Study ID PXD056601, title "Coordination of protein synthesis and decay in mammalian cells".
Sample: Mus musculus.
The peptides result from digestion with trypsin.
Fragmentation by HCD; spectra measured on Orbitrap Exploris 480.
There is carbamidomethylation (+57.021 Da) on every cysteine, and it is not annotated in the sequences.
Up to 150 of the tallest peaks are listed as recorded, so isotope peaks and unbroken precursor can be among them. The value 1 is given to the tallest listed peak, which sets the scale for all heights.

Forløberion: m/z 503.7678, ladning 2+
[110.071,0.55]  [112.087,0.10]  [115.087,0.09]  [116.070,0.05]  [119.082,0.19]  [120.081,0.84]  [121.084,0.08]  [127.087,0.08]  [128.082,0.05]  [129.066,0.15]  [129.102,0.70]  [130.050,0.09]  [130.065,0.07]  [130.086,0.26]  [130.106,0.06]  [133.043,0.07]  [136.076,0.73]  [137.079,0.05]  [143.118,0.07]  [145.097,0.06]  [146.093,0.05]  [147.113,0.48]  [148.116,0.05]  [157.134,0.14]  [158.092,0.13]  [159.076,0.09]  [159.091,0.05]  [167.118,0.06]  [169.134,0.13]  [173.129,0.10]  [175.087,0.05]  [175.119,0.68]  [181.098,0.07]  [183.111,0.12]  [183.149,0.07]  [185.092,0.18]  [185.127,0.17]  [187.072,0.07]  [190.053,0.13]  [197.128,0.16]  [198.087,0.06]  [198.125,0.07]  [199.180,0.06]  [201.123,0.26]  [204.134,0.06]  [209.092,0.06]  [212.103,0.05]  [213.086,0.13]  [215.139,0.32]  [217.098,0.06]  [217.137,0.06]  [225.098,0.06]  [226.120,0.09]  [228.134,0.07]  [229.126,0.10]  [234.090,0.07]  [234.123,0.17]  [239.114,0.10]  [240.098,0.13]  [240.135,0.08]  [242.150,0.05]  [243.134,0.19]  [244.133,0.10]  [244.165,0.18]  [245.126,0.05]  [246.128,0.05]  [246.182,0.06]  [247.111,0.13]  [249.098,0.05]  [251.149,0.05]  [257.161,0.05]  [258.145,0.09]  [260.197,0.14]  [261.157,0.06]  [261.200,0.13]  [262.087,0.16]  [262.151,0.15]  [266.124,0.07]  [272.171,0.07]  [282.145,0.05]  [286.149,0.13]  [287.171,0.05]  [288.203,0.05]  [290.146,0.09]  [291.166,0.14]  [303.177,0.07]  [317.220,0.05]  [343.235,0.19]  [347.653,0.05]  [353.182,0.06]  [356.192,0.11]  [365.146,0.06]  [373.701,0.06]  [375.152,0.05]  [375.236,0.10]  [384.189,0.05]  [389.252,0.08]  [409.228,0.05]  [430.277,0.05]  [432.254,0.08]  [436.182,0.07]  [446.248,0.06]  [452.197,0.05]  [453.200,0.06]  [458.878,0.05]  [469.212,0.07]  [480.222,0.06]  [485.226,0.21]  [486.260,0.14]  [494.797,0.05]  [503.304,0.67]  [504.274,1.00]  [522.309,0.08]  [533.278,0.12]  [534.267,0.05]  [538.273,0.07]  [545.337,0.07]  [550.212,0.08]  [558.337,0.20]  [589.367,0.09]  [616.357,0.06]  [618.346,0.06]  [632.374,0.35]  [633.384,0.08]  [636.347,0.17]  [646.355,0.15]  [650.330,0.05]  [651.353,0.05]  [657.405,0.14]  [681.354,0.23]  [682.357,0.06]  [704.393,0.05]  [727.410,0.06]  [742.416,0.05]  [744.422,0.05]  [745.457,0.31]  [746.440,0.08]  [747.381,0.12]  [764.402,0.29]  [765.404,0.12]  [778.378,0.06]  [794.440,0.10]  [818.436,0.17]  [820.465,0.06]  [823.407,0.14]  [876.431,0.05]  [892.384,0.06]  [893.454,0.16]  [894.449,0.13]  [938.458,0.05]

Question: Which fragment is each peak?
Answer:
ion	m/z
y1	175.12
y2	262.15
y3	375.24
y4	522.31
y5	636.35
y6	764.40
y7	893.45
b2	243.13
b4	485.23
y1-NH3	158.09
y2-NH3	245.13
y5-H2O	618.35
y6-NH3	747.38
y6-H2O++	373.70
y7-NH3	876.43
b3-H2O	353.18
a2	215.14
R-NH3 immonium	112.09
F immonium	120.08
F immonium isotope	121.08
y6 isotope	765.40

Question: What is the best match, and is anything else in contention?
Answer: LEQNFLSR
Assignment confidence: 0.99

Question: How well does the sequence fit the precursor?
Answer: m/z calculated: 503.7694. Resulting error: -3.3 ppm.

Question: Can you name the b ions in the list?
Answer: b2 and b4.

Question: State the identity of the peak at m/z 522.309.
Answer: The peak at m/z 522.309 is the ion y4, which here means the last 4 residues (FLSR), charge 1+.